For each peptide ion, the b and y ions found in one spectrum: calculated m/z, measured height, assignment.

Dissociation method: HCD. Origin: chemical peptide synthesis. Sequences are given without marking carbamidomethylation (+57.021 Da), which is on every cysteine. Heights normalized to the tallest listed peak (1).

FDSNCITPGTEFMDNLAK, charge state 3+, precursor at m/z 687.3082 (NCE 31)
838.4128=1.00 y7
691.3444=0.86 y6
263.1026=0.71 b2
218.1499=0.56 y2
445.2769=0.54 y4
147.1128=0.50 y1
560.3038=0.50 y5
1125.5245=0.46 y10
1222.5773=0.46 y11
611.7922=0.46 y11²⁺
967.4553=0.36 y8
464.1776=0.31 b4
838.3400=0.22 b7
624.2083=0.18 b5
1068.5031=0.17 y9
662.3161=0.14 y12²⁺
350.1347=0.13 b3
737.2923=0.10 b6
419.7100=0.09 y7²⁺
346.1758=0.06 y6²⁺
331.2340=0.06 y3
1323.6249=0.05 y12
484.2313=0.04 y8²⁺
223.1421=0.04 y4²⁺
935.3928=0.03 b8
798.8735=0.03 y14²⁺
1093.4619=0.02 b10
1222.5045=0.01 b11
992.4142=0.01 b9

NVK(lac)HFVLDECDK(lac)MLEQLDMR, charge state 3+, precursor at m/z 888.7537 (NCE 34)
306.1594=1.00 y2
175.1190=0.94 y1
904.4557=0.89 y7
1035.4962=0.75 y8
791.3716=0.63 y6
797.4304=0.37 b6
662.3290=0.36 y5
698.3621=0.35 b5
1025.5415=0.26 b8
910.5145=0.20 b7
1065.9954=0.18 b16²⁺
421.1864=0.17 y3
551.2936=0.16 b4
1154.5841=0.14 b9
414.2347=0.14 b3
534.2704=0.12 y4
513.2744=0.11 b8²⁺
1350.6392=0.10 y10
214.1186=0.09 b2
880.9028=0.09 b13²⁺

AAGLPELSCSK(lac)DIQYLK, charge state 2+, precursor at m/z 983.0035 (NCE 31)
200.1030=1.00 b3
147.1128=0.45 y1
313.1870=0.37 b4
1066.5779=0.28 y8
260.1969=0.27 y2
410.2398=0.26 b5
143.0815=0.24 b2
664.4028=0.15 y5
423.2602=0.13 y3
779.4298=0.12 y6
539.2824=0.10 b6
986.4612=0.09 b10
551.3188=0.06 y4
771.8771=0.04 b14²⁺
911.9664=0.03 y15²⁺
1414.6882=0.03 b13
652.3665=0.03 b7
713.8660=0.02 y11²⁺

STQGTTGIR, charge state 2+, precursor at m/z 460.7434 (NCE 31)
604.3413=1.00 y6
732.3999=0.62 y7
189.0870=0.33 b2
345.2245=0.22 y3
446.2722=0.18 y4
175.1190=0.18 y1
547.3198=0.17 y5
417.2274=0.07 y8²⁺
366.7036=0.06 y7²⁺
288.2030=0.04 y2
374.1670=0.03 b4
317.1456=0.02 b3
223.6397=0.02 y4²⁺
274.1635=0.02 y5²⁺
833.4476=0.01 y8
302.6743=0.01 y6²⁺
746.3679=0.01 b8
633.2839=0.01 b7

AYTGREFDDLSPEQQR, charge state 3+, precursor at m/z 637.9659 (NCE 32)
657.3315=1.00 y5
329.1694=0.63 y5²⁺
1055.4429=0.42 b9
744.3635=0.38 y6
839.3950=0.31 y14²⁺
175.1190=0.21 y1
431.2361=0.17 y3
560.2787=0.14 y4
235.1077=0.13 b2
628.2831=0.11 b11²⁺
372.6854=0.10 y6²⁺
1168.5270=0.08 b10
1255.5590=0.06 b11
857.4476=0.06 y7
303.1775=0.05 y2
940.4159=0.04 b8
972.4745=0.04 y8
549.2780=0.03 b5
528.2251=0.03 b9²⁺
336.1554=0.02 b3
869.3893=0.02 b15²⁺
678.3206=0.02 b6
1087.5015=0.02 y9
825.3890=0.02 b7
760.3604=0.02 y12²⁺
920.9266=0.01 y15²⁺
584.7671=0.01 b10²⁺
741.3308=0.01 b13²⁺
1363.6124=0.01 y11
470.7116=0.01 b8²⁺
280.6430=0.01 y4²⁺
788.8712=0.01 y13²⁺

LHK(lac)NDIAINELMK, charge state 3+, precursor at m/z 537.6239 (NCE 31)
680.3362=1.00 b5
818.4440=0.84 y7
634.3229=0.71 y5
747.4069=0.63 y6
340.6718=0.41 b5²⁺
147.1128=0.24 y1
793.4203=0.18 b6
251.1503=0.17 b2
864.4574=0.17 b7
278.1533=0.16 y2
565.3093=0.13 b4
374.2071=0.12 y6²⁺
451.2664=0.11 b3
391.2374=0.11 y3
520.2800=0.09 y4
283.1583=0.07 b4²⁺
317.6651=0.07 y5²⁺
977.5414=0.05 b8
397.2138=0.04 b6²⁺
432.7323=0.04 b7²⁺
260.6436=0.03 y4²⁺
667.3591=0.01 b11²⁺
409.7257=0.01 y7²⁺
546.2958=0.01 b9²⁺
226.1368=0.01 b3²⁺
931.5281=0.01 y8